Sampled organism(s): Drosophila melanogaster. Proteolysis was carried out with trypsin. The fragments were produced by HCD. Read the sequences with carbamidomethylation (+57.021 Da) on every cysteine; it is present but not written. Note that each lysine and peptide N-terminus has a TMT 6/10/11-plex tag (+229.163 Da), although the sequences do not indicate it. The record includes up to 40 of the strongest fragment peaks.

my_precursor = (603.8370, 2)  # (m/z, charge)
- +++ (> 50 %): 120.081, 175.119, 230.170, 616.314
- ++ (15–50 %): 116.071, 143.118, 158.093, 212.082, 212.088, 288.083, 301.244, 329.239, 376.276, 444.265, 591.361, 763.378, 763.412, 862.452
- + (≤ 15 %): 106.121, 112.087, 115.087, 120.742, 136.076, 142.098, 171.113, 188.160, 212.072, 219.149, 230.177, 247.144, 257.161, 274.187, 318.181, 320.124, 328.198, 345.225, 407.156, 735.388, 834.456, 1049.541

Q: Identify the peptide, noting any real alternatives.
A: VDGDFVAVR (99%)

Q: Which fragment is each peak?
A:
175.119 y1 +R
274.187 y2 +V
345.225 y3 +A
591.361 y5 +FV
763.412 y7 +GD
329.239 b1 +V
444.265 b2 +D
616.314 b4 +GD
763.378 b5 +F
862.452 b6 +V
158.093 y1-NH3
257.161 y2-NH3
328.198 y3-NH3
301.244 a1
735.388 a5
834.456 a6
143.118 internal VA-CO
171.113 internal VA
219.149 internal FV-CO
247.144 internal FV
288.083 internal DGD
318.181 internal FVA
320.124 internal GDF
112.087 imm. R-NH3
120.081 imm. F
230.170 tag ion

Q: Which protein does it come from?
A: E3 ubiquitin-protein ligase hyd (hyd, P51592), residues 689 to 697; the same sequence is also encoded elsewhere (other genes: 1).

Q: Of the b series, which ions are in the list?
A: b1, b2, b4, b5 and b6.

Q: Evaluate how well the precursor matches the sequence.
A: Expected m/z 603.8376; deviation -1.1 ppm.

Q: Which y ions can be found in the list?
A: y1, y2, y3, y5 and y7.